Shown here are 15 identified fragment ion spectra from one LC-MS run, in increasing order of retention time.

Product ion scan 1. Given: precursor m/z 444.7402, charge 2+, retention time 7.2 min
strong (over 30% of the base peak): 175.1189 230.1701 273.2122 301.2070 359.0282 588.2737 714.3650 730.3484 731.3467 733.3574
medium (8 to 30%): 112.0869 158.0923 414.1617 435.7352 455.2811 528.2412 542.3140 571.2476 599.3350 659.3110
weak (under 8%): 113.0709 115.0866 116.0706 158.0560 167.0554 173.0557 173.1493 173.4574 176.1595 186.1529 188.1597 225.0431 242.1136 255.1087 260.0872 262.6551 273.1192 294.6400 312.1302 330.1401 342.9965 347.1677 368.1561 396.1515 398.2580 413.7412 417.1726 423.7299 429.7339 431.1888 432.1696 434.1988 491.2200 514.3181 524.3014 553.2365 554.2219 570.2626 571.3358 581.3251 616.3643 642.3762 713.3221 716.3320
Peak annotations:
ion	m/z
y1	175.1189
y3	347.1677
y4	434.1988
y5	491.2200
y6	588.2737
y6(2+)	294.6400
b1	301.2070
b2	398.2580
b3	455.2811
b4	542.3140
b5	599.3350
b6	714.3650
y1-NH3	158.0923
y2-NH3	273.1192
y3-NH3	330.1401
y4-NH3	417.1726
y6-H2O	570.2626
y6-NH3	571.2476
b4-H2O	524.3014
b5-H2O	581.3251
a1	273.2122
a4	514.3181
a5	571.3358
precursor-H2O(2+)	435.7352
GD internal	173.0557
PGS internal	242.1136
SGD internal	260.0872
PGSGD internal	414.1617
imm. R-NH3	112.0869
cleaved tag	230.1701
Match: (tmt)-APGSGDR
Chance of being right: 99%
Formula: C33[13C]4H62N11[15N]O13; Intensity explained: 65%; Backbone bonds with an ion: 6 of 6; Species: Homo sapiens

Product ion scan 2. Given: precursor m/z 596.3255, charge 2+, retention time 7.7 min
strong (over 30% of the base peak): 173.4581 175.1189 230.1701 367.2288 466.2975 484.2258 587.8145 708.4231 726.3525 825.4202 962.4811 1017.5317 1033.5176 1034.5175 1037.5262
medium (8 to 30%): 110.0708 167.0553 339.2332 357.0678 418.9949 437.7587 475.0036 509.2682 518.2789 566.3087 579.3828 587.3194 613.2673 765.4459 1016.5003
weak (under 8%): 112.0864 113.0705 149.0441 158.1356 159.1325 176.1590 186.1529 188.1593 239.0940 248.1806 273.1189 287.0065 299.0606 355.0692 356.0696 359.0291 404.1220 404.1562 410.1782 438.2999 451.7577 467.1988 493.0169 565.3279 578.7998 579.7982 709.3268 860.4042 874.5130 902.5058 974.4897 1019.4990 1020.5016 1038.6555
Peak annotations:
ion	m/z
y1	175.1189
y4	484.2258
y5	613.2673
y6	726.3525
y7	825.4202
b1	367.2288
b2	466.2975
b3	579.3828
b4	708.4231
b5	765.4459
b6	902.5058
b6(2+)	451.7577
b7	1017.5317
b7(2+)	509.2682
y2-NH3	273.1189
y3-NH3	410.1782
y4-NH3	467.1988
y6-NH3	709.3268
a1	339.2332
a2	438.2999
a6	874.5130
precursor-H2O(2+)	587.3194
precursor-NH3(2+)	587.8145
imm. H	110.0708
imm. R-NH3	112.0864
cleaved tag	230.1701
Match: (tmt)-HVLEGHDR
Chance of being right: 99%
Formula: C48[13C]4H83N16[15N]O15; Intensity explained: 56%; Backbone bonds with an ion: 7 of 7; Species: Homo sapiens

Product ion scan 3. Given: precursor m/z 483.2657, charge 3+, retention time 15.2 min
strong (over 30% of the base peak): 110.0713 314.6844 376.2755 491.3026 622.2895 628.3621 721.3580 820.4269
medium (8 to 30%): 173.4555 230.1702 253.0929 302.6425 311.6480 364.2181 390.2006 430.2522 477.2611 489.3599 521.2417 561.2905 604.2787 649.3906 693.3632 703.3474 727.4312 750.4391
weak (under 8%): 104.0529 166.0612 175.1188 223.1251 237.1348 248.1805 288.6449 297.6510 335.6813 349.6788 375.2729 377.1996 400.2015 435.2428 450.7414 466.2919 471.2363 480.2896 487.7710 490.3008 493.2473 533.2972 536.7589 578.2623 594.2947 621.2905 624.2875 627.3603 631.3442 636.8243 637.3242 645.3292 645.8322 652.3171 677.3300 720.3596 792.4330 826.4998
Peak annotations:
ion	m/z
y1	376.2755
y2	491.3026
y3	628.3621
y3(2+)	314.6844
y4	727.4312
y4(2+)	364.2181
y5	826.4998
b1	390.2006
b2	521.2417
b3	622.2895
b4	721.3580
b5	820.4269
b7(2+)	536.7589
b3-H2O	604.2787
b4-H2O	703.3474
a2	493.2473
a3	594.2947
a4	693.3632
a5	792.4330
precursor-H2O(3+)	477.2611
VH internal	237.1348
HD internal	253.0929
imm. M	104.0529
imm. H	110.0713
cleaved tag	230.1702
Match: (tmt)-C(cam)MTVVHDK(tmt)
Chance of being right: 99%
Formula: C56[13C]8H108N14[15N]2O17S2; Intensity explained: 78%; Backbone bonds with an ion: 7 of 7; Species: Homo sapiens

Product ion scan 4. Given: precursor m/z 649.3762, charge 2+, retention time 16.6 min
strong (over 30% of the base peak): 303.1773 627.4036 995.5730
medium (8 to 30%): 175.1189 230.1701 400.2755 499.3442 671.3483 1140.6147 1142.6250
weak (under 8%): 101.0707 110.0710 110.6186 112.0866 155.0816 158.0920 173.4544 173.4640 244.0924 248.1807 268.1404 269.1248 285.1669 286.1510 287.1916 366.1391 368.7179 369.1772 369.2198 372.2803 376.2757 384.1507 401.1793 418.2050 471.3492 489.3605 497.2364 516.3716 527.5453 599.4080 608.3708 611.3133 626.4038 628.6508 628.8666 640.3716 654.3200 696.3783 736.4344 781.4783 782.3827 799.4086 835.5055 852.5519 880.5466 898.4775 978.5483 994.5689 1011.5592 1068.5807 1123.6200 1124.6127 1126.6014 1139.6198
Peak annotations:
ion	m/z
y1	175.1189
y2	303.1773
y3	418.2050
y6	671.3483
y7	799.4086
y8	898.4775
y9	1011.5592
b1	287.1916
b2	400.2755
b3	499.3442
b4	627.4036
b6	781.4783
b7	880.5466
b8	995.5730
y1-NH3	158.0920
y2-H2O	285.1669
y2-NH3	286.1510
y3-NH3	401.1793
y6-NH3	654.3200
y7-NH3	782.3827
b8-NH3	978.5483
a2	372.2803
a3	471.3492
a4	599.4080
a7	852.5519
precursor-H2O(2+)	640.3716
PG internal	155.0816
DQ internal	244.0924
PGVD internal	369.1772
PGVDQ internal	497.2364
imm. Q	101.0707
imm. R-NH3	112.0866
cleaved tag	230.1701
Match: (tmt)-GLVQPGVDQR
Chance of being right: 99%
Formula: C53[13C]4H97N16[15N]O17; Intensity explained: 76%; Backbone bonds with an ion: 8 of 9; Species: Homo sapiens

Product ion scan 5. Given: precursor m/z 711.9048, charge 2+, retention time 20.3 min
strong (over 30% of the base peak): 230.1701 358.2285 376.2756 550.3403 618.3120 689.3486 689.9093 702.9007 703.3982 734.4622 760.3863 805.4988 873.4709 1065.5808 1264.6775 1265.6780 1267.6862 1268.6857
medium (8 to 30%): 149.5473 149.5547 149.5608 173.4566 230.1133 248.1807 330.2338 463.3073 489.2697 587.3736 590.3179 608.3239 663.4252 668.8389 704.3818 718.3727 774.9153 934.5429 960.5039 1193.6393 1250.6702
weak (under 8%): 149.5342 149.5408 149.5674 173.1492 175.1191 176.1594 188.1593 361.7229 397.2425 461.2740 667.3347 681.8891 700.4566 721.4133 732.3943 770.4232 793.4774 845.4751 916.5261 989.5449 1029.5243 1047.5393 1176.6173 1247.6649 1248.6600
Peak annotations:
ion	m/z
y1	376.2756
y2	463.3073
y3	550.3403
y4	663.4252
y5	734.4622
y6	805.4988
y7	934.5429
y8	1065.5808
b1	358.2285
b2	489.2697
b3	618.3120
b4	689.3486
b5	760.3863
b6	873.4709
b7	960.5039
b8	1047.5393
y7-H2O	916.5261
b8-H2O	1029.5243
a1	330.2338
a2	461.2740
a3	590.3179
a5	732.3943
a6	845.4751
precursor-H2O(2+)	702.9007
precursor-NH3(2+)	703.3982
cleaved tag	230.1701
Match: (tmt)-QMEAALSSK(tmt)
Chance of being right: 99%
Formula: C55[13C]8H109N13[15N]2O19S; Intensity explained: 54%; Backbone bonds with an ion: 8 of 8; Species: Homo sapiens

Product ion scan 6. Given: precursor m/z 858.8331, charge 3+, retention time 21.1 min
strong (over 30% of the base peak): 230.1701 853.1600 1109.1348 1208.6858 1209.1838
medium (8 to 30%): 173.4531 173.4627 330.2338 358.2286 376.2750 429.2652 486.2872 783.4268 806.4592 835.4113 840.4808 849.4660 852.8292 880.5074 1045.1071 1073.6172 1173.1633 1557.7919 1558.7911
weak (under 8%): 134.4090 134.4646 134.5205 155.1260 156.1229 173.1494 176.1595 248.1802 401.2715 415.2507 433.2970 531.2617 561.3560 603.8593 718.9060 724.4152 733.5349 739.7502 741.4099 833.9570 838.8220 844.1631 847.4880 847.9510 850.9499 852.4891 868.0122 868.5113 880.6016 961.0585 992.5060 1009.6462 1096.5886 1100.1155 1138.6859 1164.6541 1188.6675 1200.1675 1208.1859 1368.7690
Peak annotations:
ion	m/z
y1	376.2750
y2	733.5349
y3	880.6016
y4	1009.6462
y5	1138.6859
y7	1368.7690
y10(2+)	868.0122
y12(2+)	961.0585
y14(2+)	1045.1071
y15(2+)	1073.6172
y16(2+)	1109.1348
b1	358.2286
b2	429.2652
b3	486.2872
b6	741.4099
b7	840.4808
b10(2+)	603.8593
b12(2+)	718.9060
b13(2+)	783.4268
b14(2+)	847.9510
b16(2+)	1100.1155
a1	330.2338
a2	401.2715
precursor-H2O(3+)	852.8292
precursor-NH3(3+)	853.1600
cleaved tag	230.1701
y10(2+)+i	868.5113
Match: (tmt)-QAGPASVPLRTEEEFK(tmt)K(tmt)
Chance of being right: 99%
Formula: C107[13C]12H195N26[15N]3O33; Intensity explained: 51%; Backbone bonds with an ion: 12 of 16; Species: Homo sapiens

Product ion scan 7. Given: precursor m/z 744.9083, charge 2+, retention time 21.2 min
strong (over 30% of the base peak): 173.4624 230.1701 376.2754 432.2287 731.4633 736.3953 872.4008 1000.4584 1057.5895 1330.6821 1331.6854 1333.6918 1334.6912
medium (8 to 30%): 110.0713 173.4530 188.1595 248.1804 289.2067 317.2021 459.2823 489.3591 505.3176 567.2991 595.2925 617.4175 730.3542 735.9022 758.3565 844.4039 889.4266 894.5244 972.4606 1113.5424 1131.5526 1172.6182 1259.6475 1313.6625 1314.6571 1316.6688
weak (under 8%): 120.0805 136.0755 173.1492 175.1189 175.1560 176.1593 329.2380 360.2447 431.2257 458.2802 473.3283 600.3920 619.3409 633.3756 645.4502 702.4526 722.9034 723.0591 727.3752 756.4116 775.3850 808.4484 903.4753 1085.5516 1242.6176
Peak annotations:
ion	m/z
y1	376.2754
y2	489.3591
y3	617.4175
y4	731.4633
y5	894.5244
y6	1057.5895
y7	1172.6182
b1	317.2021
b2	432.2287
b3	595.2925
b4	758.3565
b5	872.4008
b6	1000.4584
b7	1113.5424
y3-NH3	600.3920
a1	289.2067
a3	567.2991
a5	844.4039
a6	972.4606
a7	1085.5516
precursor-H2O(2+)	735.9022
precursor-NH3(2+)	736.3953
imm. Y	136.0755
cleaved tag	230.1701
Match: (tmt)-SDYYNQLK(tmt)
Chance of being right: 99%
Formula: C62[13C]8H107N13[15N]2O20; Intensity explained: 53%; Backbone bonds with an ion: 7 of 7; Species: Homo sapiens

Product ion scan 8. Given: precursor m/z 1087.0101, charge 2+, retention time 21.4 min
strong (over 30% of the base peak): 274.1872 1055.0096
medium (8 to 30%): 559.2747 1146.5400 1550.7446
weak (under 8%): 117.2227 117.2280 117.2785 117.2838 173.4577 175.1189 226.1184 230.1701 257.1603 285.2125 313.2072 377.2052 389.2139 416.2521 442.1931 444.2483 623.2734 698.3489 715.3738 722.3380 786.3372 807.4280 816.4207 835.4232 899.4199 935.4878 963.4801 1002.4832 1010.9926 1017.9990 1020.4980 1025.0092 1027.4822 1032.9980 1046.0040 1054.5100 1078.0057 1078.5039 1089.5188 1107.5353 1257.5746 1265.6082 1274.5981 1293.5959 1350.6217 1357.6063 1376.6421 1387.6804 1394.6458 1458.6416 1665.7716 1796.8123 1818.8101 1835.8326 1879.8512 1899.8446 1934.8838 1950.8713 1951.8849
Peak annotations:
ion	m/z
y1	175.1189
y2	274.1872
y3	389.2139
y6	715.3738
y7	816.4207
y9	1002.4832
y10	1089.5188
y11	1146.5400
y12	1274.5981
y13	1387.6804
y14	1550.7446
y15	1665.7716
y16	1796.8123
b1	377.2052
b3	623.2734
b4	786.3372
b5	899.4199
b6	1027.4822
b10	1357.6063
b11	1458.6416
b15	1899.8446
y2-NH3	257.1603
y6-NH3	698.3489
y12-NH3	1257.5746
b2-CH4SO	444.2483
b3-CH4SO	559.2747
b4-CH4SO	722.3380
b5-CH4SO	835.4232
b6-CH4SO	963.4801
b7-CH4SO	1020.4980
b8-CH4SO	1107.5353
b10-CH4SO	1293.5959
b11-CH4SO	1394.6458
b15-CH4SO	1835.8326
precursor-CH4SO(2+)	1055.0096
precursor-H2O(2+)	1078.0057
precursor-NH3(2+)	1078.5039
PQTD internal	442.1931
cleaved tag	230.1701
Match: (tmt)-M(ox)MDYLQGSGETPQTDVR
Chance of being right: 99%
Formula: C87[13C]4H146N23[15N]O33S2; Intensity explained: 82%; Backbone bonds with an ion: 13 of 16; Species: Homo sapiens

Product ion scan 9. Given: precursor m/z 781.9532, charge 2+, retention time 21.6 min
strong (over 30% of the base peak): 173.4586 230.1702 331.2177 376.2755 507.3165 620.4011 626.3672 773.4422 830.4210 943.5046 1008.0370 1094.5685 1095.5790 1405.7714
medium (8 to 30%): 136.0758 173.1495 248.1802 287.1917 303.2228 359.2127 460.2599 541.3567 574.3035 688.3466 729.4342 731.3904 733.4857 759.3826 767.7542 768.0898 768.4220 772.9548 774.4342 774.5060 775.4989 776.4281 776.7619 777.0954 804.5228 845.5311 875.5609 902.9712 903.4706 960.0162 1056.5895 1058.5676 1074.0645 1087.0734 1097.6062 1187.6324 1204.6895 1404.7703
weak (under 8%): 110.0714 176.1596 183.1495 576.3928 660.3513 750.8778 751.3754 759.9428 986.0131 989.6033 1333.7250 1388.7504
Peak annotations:
ion	m/z
y1	376.2755
y2	507.3165
y3	620.4011
y4	733.4857
y5	804.5228
y6	875.5609
y7	989.6033
y9	1204.6895
b1	359.2127
b2	460.2599
b3	574.3035
b4	688.3466
b5	759.3826
b6	830.4210
b7	943.5046
b8	1056.5895
b9	1187.6324
a1	331.2177
a4	660.3513
a5	731.3904
precursor-H2O(2+)	772.9548
precursor-NH3(2+)	773.4422
cleaved tag	230.1702
Match: (tmt)-ETNNAAIIMK(tmt)
Chance of being right: 99%
Formula: C62[13C]8H121N15[15N]2O20S; Intensity explained: 49%; Backbone bonds with an ion: 9 of 9; Species: Homo sapiens

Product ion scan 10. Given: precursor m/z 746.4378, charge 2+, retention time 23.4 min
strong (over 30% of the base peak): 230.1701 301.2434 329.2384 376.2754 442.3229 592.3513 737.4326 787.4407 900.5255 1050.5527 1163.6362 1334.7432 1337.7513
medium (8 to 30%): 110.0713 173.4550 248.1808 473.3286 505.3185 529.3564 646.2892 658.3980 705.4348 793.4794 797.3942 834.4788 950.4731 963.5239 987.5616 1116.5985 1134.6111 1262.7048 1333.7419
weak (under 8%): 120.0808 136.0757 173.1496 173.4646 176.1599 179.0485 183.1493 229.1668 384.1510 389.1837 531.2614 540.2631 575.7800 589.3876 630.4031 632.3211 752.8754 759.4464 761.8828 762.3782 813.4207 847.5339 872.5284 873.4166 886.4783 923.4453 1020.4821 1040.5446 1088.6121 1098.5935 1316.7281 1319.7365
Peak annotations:
ion	m/z
y1	376.2754
y2	505.3185
y3	592.3513
y4	705.4348
y5	834.4788
y6	963.5239
y7	1050.5527
y8	1163.6362
b1	329.2384
b2	442.3229
b3	529.3564
b4	658.3980
b5	787.4407
b6	900.5255
b7	987.5616
b8	1116.5985
b8-H2O	1098.5935
a1	301.2434
a4	630.4031
a5	759.4464
a6	872.5284
a8	1088.6121
precursor-H2O(2+)	737.4326
cleaved tag	230.1701
Match: (tmt)-VLSEEISEK(tmt)
Chance of being right: 99%
Formula: C60[13C]8H116N12[15N]2O22; Intensity explained: 62%; Backbone bonds with an ion: 8 of 8; Species: Homo sapiens

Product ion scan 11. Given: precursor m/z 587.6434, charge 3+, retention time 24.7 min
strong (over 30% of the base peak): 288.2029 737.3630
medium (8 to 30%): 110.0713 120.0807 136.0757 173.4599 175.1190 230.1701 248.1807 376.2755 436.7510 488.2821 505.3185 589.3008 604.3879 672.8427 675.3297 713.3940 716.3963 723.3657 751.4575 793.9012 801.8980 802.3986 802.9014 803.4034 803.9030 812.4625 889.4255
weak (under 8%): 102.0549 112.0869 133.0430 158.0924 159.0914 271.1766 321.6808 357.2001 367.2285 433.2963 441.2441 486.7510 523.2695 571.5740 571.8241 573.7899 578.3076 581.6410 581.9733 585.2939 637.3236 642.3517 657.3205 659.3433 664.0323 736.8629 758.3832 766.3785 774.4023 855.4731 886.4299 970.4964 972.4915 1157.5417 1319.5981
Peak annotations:
ion	m/z
y1	175.1190
y2	288.2029
y4	488.2821
y6	716.3963
y7(2+)	436.7510
b4	675.3297
b5	774.4023
b6	889.4255
b7(2+)	523.2695
b9(2+)	637.3236
b10(2+)	672.8427
b11(2+)	737.3630
b12(2+)	793.9012
y1-NH3	158.0924
y2-NH3	271.1766
y7-NH3	855.4731
y8-NH3	970.4964
y10-H2O(2+)	578.3076
b4-H2O	657.3205
b8-NH3	1157.5417
precursor-H2O(3+)	581.6410
precursor-NH3(3+)	581.9733
imm. E	102.0549
imm. R-NH3	112.0869
imm. W	159.0914
cleaved tag	230.1701
Match: (tmt)-GWDSVDREVAEIR
Chance of being right: 99%
Formula: C73[13C]4H122N21[15N]O25; Intensity explained: 52%; Backbone bonds with an ion: 8 of 12; Species: Homo sapiens
Likely also present: (tmt)-HFAGAVC(cam)YETTQFVEK(tmt) (4+), giving y1 376.2755, y2 505.3185, y3 604.3879, b4 642.3517, b5 713.3940, y4 751.4575, b6 812.4625, b7 972.4915

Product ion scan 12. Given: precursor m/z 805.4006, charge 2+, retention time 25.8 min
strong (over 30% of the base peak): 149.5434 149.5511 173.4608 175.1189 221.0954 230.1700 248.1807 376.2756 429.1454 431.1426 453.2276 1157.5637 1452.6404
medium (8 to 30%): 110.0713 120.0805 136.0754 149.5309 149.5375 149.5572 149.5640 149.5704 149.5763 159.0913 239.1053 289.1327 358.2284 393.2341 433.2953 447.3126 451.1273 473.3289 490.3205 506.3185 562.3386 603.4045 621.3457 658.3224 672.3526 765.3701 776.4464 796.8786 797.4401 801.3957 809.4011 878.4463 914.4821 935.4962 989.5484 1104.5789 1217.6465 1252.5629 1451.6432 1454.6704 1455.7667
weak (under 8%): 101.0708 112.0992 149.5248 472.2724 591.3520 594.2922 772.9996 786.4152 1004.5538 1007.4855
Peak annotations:
ion	m/z
y1	175.1189
y3	453.2276
y6	809.4011
y10	1252.5629
b1	358.2284
b2	472.2724
b4	672.3526
b5	801.3957
b6	914.4821
b8	1157.5637
y2-NH3	289.1327
precursor-NH3(2+)	796.8786
imm. Q	101.0708
imm. F	120.0805
cleaved tag	230.1700
Match: (tmt)-QNAEELQDFMR
Chance of being right: 90%
Formula: C65[13C]4H109N18[15N]O23S; Intensity explained: 27%; Backbone bonds with an ion: 7 of 10; Species: Homo sapiens

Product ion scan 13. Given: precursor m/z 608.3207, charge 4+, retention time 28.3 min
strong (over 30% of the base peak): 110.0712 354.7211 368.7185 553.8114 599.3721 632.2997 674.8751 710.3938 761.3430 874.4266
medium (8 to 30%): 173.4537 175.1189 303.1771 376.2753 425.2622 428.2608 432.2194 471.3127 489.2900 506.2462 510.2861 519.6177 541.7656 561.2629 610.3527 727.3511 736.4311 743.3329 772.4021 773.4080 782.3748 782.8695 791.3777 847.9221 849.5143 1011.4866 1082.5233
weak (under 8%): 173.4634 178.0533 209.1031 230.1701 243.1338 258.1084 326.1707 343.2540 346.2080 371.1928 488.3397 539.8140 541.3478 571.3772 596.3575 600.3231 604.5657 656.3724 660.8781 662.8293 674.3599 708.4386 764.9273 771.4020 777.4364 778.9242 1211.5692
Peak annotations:
ion	m/z
y1	175.1189
y3	303.1771
y4	432.2194
y5	561.2629
y6	632.2997
y7	761.3430
y8	874.4266
y9	1011.4866
y9(2+)	506.2462
y10	1082.5233
y10(2+)	541.7656
y11	1211.5692
y12(2+)	662.8293
y13(2+)	727.3511
y14(2+)	791.3777
y15(2+)	847.9221
b1	343.2540
b2	471.3127
b3	599.3721
b4	736.4311
b4(2+)	368.7185
b5	849.5143
b5(2+)	425.2622
b6(2+)	489.2900
b7(2+)	553.8114
b8(2+)	610.3527
b9(2+)	674.8751
b10(2+)	710.3938
b11(2+)	778.9242
b11(3+)	519.6177
b13(3+)	600.3231
y7-H2O	743.3329
y14-H2O(2+)	782.3748
y14-NH3(2+)	782.8695
a3	571.3772
a4	708.4386
AH internal	209.1031
EL internal	243.1338
QE internal	258.1084
IQE internal	371.1928
imm. H	110.0712
cleaved tag	230.1701
Match: (tmt)-LQQHIQELEAHLEAEEGAR
Chance of being right: 99%
Formula: C101[13C]4H169N30[15N]O35; Intensity explained: 82%; Backbone bonds with an ion: 17 of 18; Species: Homo sapiens

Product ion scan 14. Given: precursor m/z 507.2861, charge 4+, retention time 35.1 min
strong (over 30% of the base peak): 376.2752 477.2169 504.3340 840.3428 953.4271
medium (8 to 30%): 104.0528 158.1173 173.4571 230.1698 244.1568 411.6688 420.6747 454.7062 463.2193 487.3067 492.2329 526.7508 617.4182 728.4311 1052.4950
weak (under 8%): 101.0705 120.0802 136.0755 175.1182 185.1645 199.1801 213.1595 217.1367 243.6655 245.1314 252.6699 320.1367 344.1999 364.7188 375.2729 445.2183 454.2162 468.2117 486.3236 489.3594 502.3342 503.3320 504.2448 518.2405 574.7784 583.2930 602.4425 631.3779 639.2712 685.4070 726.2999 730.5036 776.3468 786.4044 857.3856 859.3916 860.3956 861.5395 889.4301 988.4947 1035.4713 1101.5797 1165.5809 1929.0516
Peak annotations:
ion	m/z
y1	376.2752
y2	504.3340
y2(2+)	252.6699
y3	617.4182
y4	730.5036
y5	861.5395
b2	492.2329
b3	639.2712
b4	726.2999
b5	840.3428
b6	953.4271
b7	1052.4950
b8	1165.5809
y2-H2O	486.3236
y2-NH3	487.3067
y2-NH3(2+)	244.1568
b5-CH4SO	776.3468
b6-CH4SO	889.4301
b7-CH4SO	988.4947
b7-NH3	1035.4713
b8-CH4SO	1101.5797
IV-CO internal	185.1645
IV internal	213.1595
LM-CO internal	217.1367
LM internal	245.1314
VLM internal	344.1999
imm. Q	101.0705
imm. M	104.0528
cleaved tag	230.1698
Match: (tmt)-M(ox)DM(ox)SNIVLMLIQK(tmt)
Chance of being right: 99%
Formula: C82[13C]8H158N18[15N]2O25S3; Intensity explained: 61%; Backbone bonds with an ion: 11 of 12; Species: Homo sapiens

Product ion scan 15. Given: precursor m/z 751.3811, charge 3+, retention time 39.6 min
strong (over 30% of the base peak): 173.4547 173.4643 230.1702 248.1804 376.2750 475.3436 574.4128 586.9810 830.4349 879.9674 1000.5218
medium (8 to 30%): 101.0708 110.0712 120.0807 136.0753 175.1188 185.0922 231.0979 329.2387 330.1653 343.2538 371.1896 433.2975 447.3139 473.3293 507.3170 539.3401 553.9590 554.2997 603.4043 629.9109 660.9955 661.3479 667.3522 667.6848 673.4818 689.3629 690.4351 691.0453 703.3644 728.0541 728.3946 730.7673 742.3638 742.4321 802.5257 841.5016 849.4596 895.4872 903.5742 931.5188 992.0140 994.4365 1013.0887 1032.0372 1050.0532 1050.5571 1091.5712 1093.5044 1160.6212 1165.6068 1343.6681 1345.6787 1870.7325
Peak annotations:
ion	m/z
y1	376.2750
y2	539.3401
b4	703.3644
b6	994.4365
b7	1093.5044
imm. Q	101.0708
imm. F	120.0807
imm. Y	136.0753
cleaved tag	230.1702
Match: (tmt)-EC(cam)AIMC(cam)VPTFQFYK(tmt)
Chance of being right: 90%
Formula: C97[13C]8H160N20[15N]2O26S3; Intensity explained: 20%; Backbone bonds with an ion: 5 of 13; Species: Homo sapiens

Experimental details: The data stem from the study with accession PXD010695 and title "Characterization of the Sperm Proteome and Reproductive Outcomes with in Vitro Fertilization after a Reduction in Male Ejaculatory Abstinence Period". Sample species: Homo sapiens. Conditions of this sample: material: sperm from semen; clinical group: normal. Proteolysis was carried out with trypsin. For these measurements the instrument was Orbitrap Fusion and fragmentation was done by HCD.